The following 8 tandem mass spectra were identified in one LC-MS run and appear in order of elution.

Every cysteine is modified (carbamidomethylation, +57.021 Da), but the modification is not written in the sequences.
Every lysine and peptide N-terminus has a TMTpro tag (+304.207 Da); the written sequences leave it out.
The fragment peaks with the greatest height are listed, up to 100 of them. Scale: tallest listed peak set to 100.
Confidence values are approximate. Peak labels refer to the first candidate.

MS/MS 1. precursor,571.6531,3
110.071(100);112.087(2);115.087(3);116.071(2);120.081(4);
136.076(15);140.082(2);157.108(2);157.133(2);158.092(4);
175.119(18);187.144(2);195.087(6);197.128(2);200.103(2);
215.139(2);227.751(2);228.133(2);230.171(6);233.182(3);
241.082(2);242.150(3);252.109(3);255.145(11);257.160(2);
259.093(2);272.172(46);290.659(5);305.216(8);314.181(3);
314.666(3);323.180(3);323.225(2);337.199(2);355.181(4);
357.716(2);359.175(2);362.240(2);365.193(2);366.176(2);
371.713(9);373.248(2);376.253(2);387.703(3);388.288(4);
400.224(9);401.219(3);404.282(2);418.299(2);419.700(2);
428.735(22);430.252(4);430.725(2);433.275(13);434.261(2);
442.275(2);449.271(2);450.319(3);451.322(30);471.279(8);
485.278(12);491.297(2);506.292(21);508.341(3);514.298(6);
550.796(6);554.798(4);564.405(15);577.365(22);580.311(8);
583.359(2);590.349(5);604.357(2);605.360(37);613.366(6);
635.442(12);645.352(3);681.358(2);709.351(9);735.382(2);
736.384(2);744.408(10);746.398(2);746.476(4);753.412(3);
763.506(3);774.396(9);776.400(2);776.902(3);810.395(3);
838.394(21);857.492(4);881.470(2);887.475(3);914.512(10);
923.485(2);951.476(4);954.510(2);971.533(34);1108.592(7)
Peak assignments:
- 110.071: Imm-H
- 112.087: Imm-R-NH3
- 157.108: y1-H2O
- 158.092: y1-NH3
- 175.119: y1
- 195.087: int. HG
- 228.133: int. GGL
- 252.109: int. HGG
- 255.145: y2-NH3
- 272.172: y2
- 305.216: whole tag
- 359.175: int. GGLM
- 362.240: b1
- 365.193: int. HGGL
- 371.713: b5++
- 400.224: b6++
- 401.219: y3
- 428.735: b7++
- 449.271: b2
- 485.278: b8++
- 506.292: b3
- 514.298: y4
- 550.796: b9++
- 554.798: y10++
- 577.365: a4
- 605.360: b4
- 613.366: y5
- 744.408: y6
- 857.492: y7
- 914.512: y8
- 954.510: y9-NH3
- 971.533: y9
- 1108.592: y10
Peptide call: GSGVHGGLMVLEPR - 0.99
Modifications: only the fixed ones; Formula: C68[13C]7H126N20[15N]2O21S; Theoretical neutral mass: 1711.9364 Da; Bonds covered: 13 of 13; Measured neutral mass: 1711.937 Da; Order not shown by the fragments: none

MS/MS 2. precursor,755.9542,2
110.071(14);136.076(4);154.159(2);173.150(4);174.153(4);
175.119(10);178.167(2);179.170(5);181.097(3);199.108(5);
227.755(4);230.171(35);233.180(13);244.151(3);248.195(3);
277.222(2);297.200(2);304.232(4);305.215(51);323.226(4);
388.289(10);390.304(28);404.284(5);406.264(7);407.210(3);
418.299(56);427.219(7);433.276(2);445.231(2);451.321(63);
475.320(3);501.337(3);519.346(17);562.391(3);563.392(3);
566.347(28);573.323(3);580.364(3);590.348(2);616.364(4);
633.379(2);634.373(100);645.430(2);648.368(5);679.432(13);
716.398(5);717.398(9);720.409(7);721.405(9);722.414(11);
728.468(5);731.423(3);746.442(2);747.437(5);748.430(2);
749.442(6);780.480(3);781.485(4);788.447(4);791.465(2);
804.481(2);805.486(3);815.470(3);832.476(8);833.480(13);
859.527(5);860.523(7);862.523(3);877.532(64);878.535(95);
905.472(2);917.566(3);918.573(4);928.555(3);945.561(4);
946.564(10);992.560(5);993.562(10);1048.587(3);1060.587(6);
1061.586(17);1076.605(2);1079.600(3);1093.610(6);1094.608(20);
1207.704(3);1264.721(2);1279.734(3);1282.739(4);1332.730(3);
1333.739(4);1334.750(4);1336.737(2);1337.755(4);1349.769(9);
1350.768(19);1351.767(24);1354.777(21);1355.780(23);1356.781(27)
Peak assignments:
- 305.215: whole tag
- 390.304: a1
- 418.299: b1
- 427.219: int. DPTI
- 451.321: y1
- 501.337: b2-H2O
- 519.346: b2
- 566.347: y2
- 616.364: b3-H2O
- 634.373: b3
- 679.432: y3
- 731.423: b4
- 747.437: prec-NH3++
- 780.480: y4
- 804.481: a5
- 832.476: b5
- 859.527: y5-H2O
- 877.532: y5
- 917.566: a6
- 945.561: b6
- 992.560: y6
- 1060.587: b7
- 1093.610: y7
Peptide call: ITDPTIDK - 0.99
Modifications: only the fixed ones; Formula: C55[13C]14H117N11[15N]4O21; Theoretical neutral mass: 1509.8900 Da; Bonds covered: 7 of 7; Measured neutral mass: 1509.894 Da; Order not shown by the fragments: none

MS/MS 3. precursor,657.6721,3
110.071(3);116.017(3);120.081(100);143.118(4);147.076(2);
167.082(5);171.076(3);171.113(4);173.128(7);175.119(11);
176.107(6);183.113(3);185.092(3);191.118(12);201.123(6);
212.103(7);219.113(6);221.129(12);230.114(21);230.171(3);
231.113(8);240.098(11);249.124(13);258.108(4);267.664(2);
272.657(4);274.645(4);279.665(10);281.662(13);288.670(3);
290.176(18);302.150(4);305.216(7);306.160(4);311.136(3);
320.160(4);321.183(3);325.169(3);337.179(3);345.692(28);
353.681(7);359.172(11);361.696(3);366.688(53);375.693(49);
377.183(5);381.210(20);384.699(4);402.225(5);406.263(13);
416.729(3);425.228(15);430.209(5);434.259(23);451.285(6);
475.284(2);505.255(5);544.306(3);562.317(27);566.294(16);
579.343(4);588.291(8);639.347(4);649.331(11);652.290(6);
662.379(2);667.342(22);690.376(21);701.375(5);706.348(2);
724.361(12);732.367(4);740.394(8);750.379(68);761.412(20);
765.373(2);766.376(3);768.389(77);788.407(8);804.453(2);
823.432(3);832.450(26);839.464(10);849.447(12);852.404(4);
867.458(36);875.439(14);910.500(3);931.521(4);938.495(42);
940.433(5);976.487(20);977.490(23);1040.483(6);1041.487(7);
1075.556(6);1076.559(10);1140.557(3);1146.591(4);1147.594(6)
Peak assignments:
- 175.119: y1
- 305.216: whole tag
- 306.160: y2
- 406.263: a1
- 434.259: b1
- 505.255: y4
- 544.306: b2-H2O
- 562.317: b2
- 588.291: y5-CH4SO
- 652.290: y5
- 662.379: a3
- 690.376: b3
- 701.375: y6-CH4SO
- 761.412: b4
- 765.373: y6
- 788.407: y7-CH4SO
- 804.453: a5
- 832.450: b5
- 852.404: y7
- 875.439: y8-CH4SO
- 931.521: b6
- 976.487: y9-CH4SO
- 977.490: y9-CH4SO isotope
- 1040.483: y9
- 1041.487: y9 isotope
- 1075.556: y10-CH4SO
- 1146.591: y11-CH4SO
Peptide call: EQQAAVTSSIM[Oxidation]QAMR - 0.90
Modifications: oxidation on M11; Formula: C74[13C]7H140N22[15N]2O28S2; Theoretical neutral mass: 1969.9886 Da; Bonds covered: 12 of 14; Measured neutral mass: 1969.994 Da; Order not shown by the fragments: T7-S8, Q12-A13

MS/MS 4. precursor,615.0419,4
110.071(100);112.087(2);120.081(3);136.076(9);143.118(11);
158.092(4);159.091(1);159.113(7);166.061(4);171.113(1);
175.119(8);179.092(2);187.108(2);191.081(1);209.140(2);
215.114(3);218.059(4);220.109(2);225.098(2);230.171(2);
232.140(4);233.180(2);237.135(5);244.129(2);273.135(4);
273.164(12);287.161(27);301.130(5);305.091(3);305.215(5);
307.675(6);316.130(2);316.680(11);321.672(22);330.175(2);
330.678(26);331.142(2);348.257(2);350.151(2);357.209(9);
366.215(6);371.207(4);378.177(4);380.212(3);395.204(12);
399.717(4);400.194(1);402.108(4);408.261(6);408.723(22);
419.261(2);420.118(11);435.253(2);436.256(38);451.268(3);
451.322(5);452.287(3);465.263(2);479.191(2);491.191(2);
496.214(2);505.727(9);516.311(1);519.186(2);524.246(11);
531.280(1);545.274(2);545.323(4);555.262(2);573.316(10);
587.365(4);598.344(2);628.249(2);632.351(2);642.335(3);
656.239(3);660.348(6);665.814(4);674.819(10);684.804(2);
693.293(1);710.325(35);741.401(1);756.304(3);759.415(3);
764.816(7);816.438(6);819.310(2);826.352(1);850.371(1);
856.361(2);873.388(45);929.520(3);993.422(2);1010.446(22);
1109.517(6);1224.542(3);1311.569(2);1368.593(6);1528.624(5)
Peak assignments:
- 110.071: Imm-H
- 112.087: Imm-R-NH3
- 136.076: Imm-Y
- 143.118: int. GI-CO
- 158.092: y1-NH3
- 159.091: Imm-W
- 159.113: int. SV-CO
- 171.113: int. GI
- 175.119: y1
- 187.108: int. SV
- 209.140: int. VH-CO
- 215.114: y2-NH3
- 218.059: int. CG
- 225.098: int. HS
- 232.140: y2
- 237.135: int. VH
- 244.129: int. SVG
- 273.135: int. HY-CO
- 287.161: b2++
- 301.130: int. HY
- 305.091: int. CGS
- 305.215: whole tag
- 316.130: int. WE
- 321.672: b3-H2O++
- 330.678: b3++
- 331.142: int. GIC
- 350.151: int. YW
- 371.207: b4-H2O++
- 378.177: y3-NH3
- 380.212: b4++
- 395.204: y3
- 399.717: b5-H2O++
- 400.194: int. VHY
- 408.261: a1
- 408.723: b5++
- 420.118: int. CGSD
- 436.256: b1
- 465.263: b6++
- 479.191: int. YWE
- 505.727: y7++
- 524.246: y4
- 545.274: b7++
- 545.323: a2
- 555.262: y8++
- 573.316: b2
- 632.351: a3
- 642.335: b3-H2O
- 660.348: b3
- 665.814: b10-H2O++
- 674.819: b10++
- 684.804: y11++
- 693.293: y5-NH3
- 710.325: y5
- 741.401: b4-H2O
- 756.304: y12-NH3++
- 759.415: b4
- 764.816: y12++
- 816.438: b5
- 856.361: y6-NH3
- 873.388: y6
- 929.520: b6
- 993.422: y7-NH3
- 1010.446: y7
- 1109.517: y8
- 1224.542: y9
- 1311.569: y10
- 1368.593: y11
- 1528.624: y12
Peptide call: MHSVGICGSDVHYWEYGR - 0.99
Modifications: only the fixed ones; Formula: C102[13C]7H158N28[15N]2O31S2; Theoretical neutral mass: 2456.1326 Da; Bonds covered: 17 of 17; Measured neutral mass: 2456.138 Da; Order not shown by the fragments: none

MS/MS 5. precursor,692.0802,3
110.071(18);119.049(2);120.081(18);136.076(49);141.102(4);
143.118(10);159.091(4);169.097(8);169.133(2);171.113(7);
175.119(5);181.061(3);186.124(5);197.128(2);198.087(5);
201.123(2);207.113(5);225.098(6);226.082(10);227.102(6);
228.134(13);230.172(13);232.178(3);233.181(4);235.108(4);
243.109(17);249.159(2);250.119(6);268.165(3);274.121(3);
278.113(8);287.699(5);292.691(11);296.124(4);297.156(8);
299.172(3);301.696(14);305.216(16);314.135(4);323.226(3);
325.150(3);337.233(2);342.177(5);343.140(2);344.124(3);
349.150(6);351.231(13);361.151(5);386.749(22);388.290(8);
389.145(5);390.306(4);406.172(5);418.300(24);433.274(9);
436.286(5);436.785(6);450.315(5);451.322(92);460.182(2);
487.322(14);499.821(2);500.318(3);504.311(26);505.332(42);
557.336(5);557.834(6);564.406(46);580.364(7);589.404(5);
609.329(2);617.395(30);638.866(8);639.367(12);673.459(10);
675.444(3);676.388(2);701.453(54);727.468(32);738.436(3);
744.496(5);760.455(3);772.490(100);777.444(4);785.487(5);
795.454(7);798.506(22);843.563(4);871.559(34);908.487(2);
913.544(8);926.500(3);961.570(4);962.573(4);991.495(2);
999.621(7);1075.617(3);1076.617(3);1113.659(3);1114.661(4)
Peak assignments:
- 136.076: Imm-Y
- 143.118: int. VA-CO
- 169.133: int. PV-CO
- 171.113: int. VA
- 197.128: int. PV
- 207.113: int. YA-CO
- 228.134: int. VQ
- 235.108: int. YA
- 243.109: int. QN
- 250.119: int. NY-CO
- 268.165: int. PVA
- 278.113: int. NY
- 299.172: int. AVQ
- 305.216: whole tag
- 342.177: int. VQN
- 349.150: int. NYA
- 390.306: a1
- 406.172: int. QNY
- 418.300: b1
- 451.322: y1
- 487.322: b2-H2O
- 505.332: b2
- 564.406: y2
- 673.459: a4
- 701.453: b4
- 727.468: y3
- 744.496: a5
- 772.490: b5
- 798.506: y4
- 843.563: a6
- 871.559: b6
- 961.570: y5
- 962.573: y5 isotope
- 999.621: b7
- 1075.617: y6
- 1076.617: y6 isotope
- 1113.659: b8
- 1114.661: b8 isotope
Peptide call: LSPVAVQNYAYLK - 0.99
Modifications: only the fixed ones; Formula: C85[13C]14H158N18[15N]4O25; Theoretical neutral mass: 2073.2120 Da; Bonds covered: 11 of 12; Measured neutral mass: 2073.219 Da; Order not shown by the fragments: P3-V4

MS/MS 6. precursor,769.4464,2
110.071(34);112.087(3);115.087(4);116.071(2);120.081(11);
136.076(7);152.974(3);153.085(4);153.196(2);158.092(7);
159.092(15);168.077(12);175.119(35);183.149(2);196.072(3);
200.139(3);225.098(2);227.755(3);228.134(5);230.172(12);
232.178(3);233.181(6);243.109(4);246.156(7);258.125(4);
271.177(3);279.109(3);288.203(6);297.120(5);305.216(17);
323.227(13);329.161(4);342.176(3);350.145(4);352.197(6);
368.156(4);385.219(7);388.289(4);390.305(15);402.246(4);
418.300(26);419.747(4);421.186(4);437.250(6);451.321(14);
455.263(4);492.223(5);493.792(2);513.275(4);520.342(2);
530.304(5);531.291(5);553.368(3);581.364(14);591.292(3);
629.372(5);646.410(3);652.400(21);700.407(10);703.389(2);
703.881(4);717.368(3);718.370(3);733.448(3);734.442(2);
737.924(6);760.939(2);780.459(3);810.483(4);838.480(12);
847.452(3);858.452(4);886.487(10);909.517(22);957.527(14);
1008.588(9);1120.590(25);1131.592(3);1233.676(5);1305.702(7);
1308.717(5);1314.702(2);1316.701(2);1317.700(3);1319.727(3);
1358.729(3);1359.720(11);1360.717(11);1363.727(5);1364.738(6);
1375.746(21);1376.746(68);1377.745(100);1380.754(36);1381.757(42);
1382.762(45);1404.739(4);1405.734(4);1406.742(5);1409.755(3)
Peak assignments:
- 112.087: Imm-R-NH3
- 136.076: Imm-Y
- 158.092: y1-NH3
- 159.092: Imm-W
- 175.119: y1
- 271.177: y2-NH3
- 288.203: y2
- 305.216: whole tag
- 329.161: int. AWA
- 342.176: int. VQN
- 385.219: y3-NH3
- 390.305: a1
- 402.246: y3
- 418.300: b1
- 421.186: int. YAW
- 455.263: int. VQNI
- 492.223: int. YAWA
- 513.275: y4-NH3
- 530.304: y4
- 553.368: a2
- 581.364: b2
- 629.372: y5
- 652.400: b3
- 700.407: y6
- 760.939: prec-NH3++
- 810.483: a4
- 838.480: b4
- 886.487: y7
- 909.517: b5
- 957.527: y8
- 1008.588: b6
- 1120.590: y9
- 1233.676: b8-NH3
Peptide call: LYAWAVQNIR - 0.99
Modifications: only the fixed ones; Formula: C66[13C]7H113N17[15N]2O17; Theoretical neutral mass: 1536.8737 Da; Bonds covered: 9 of 9; Measured neutral mass: 1536.878 Da; Order not shown by the fragments: none

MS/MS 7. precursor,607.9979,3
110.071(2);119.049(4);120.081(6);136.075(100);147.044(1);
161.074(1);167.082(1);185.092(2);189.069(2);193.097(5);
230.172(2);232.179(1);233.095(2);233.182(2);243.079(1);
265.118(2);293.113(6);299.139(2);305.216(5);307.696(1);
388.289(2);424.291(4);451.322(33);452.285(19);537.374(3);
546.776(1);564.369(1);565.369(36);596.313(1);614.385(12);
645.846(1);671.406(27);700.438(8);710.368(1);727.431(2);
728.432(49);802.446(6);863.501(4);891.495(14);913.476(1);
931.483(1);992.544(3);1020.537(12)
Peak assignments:
- 120.081: Imm-F
- 136.075: Imm-Y
- 161.074: int. MG-CO
- 189.069: int. MG
- 265.118: int. YE-CO
- 293.113: int. YE
- 305.216: whole tag
- 307.696: y2++
- 424.291: a1
- 451.322: y1
- 452.285: b1
- 537.374: a2
- 565.369: b2
- 614.385: y2
- 671.406: y3
- 700.438: a3
- 728.432: b3
- 802.446: y4
- 863.501: a4
- 891.495: b4
- 913.476: y5-H2O
- 931.483: y5
- 992.544: a5
- 1020.537: b5
Peptide call: FLYYEMGYK - 0.99
Modifications: only the fixed ones; Formula: C76[13C]14H130N12[15N]4O21S; Theoretical neutral mass: 1820.9668 Da; Bonds covered: 8 of 8; Measured neutral mass: 1820.972 Da; Order not shown by the fragments: none

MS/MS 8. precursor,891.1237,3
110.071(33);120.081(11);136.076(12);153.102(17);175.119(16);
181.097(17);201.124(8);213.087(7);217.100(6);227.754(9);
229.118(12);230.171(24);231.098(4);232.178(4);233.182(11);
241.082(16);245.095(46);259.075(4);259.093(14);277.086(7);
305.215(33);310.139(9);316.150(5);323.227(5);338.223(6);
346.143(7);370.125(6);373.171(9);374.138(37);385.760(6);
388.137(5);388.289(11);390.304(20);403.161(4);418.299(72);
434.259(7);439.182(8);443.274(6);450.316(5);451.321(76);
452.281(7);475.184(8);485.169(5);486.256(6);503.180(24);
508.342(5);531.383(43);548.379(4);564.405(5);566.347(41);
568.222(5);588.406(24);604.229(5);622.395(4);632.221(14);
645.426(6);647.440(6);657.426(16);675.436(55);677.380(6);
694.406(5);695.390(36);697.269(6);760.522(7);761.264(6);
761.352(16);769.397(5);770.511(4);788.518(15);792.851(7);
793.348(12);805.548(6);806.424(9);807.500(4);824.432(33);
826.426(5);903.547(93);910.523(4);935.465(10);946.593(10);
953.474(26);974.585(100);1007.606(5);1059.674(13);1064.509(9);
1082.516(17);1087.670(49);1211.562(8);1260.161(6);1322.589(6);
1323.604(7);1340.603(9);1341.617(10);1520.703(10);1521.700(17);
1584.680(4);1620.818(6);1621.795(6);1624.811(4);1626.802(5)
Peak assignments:
- 201.124: int. SL
- 217.100: int. PM[Oxidation]-CO
- 229.118: int. LD
- 231.098: int. EE-CO
- 241.082: int. EE-H2O
- 245.095: int. PM[Oxidation]
- 259.075: int. M[Oxidation]E-H2O
- 259.093: int. EE
- 277.086: int. M[Oxidation]E
- 305.215: whole tag
- 316.150: int. SLD
- 370.125: int. EEE-H2O
- 373.171: int. GSLD
- 374.138: int. PM[Oxidation]E
- 388.137: int. EEE
- 390.304: a1
- 418.299: b1
- 451.321: y1
- 503.180: int. PM[Oxidation]EE
- 531.383: b2
- 566.347: y2
- 588.406: b3
- 632.221: int. PM[Oxidation]EEE
- 647.440: a4
- 657.426: b4-H2O
- 675.436: b4
- 677.380: y3-H2O
- 695.390: y3
- 760.522: a5
- 761.264: int. PM[Oxidation]EEEE
- 770.511: b5-H2O
- 788.518: b5
- 792.851: y10++
- 793.348: y10++ isotope
- 806.424: y4-H2O
- 824.432: y4
- 903.547: b6
- 935.465: y5-H2O
- 946.593: a7
- 953.474: y5
- 974.585: b7
- 1059.674: a8
- 1064.509: y6-H2O
- 1082.516: y6
- 1087.670: b8
- 1211.562: y7
- 1322.589: y8-H2O
- 1323.604: y8-H2O isotope
- 1340.603: y8
- 1341.617: y8 isotope
- 1584.680: y10
Peptide call: ILGSLDALPM[Oxidation]EEEEEEDK - 0.99
Modifications: oxidation on M10; Formula: C102[13C]14H189N21[15N]4O43S; Theoretical neutral mass: 2670.3443 Da; Bonds covered: 16 of 17; Measured neutral mass: 2670.349 Da; Order not shown by the fragments: P9-M10

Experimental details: The sample was obtained from Homo sapiens. For digestion, trypsin was used. Fragmentation type: HCD.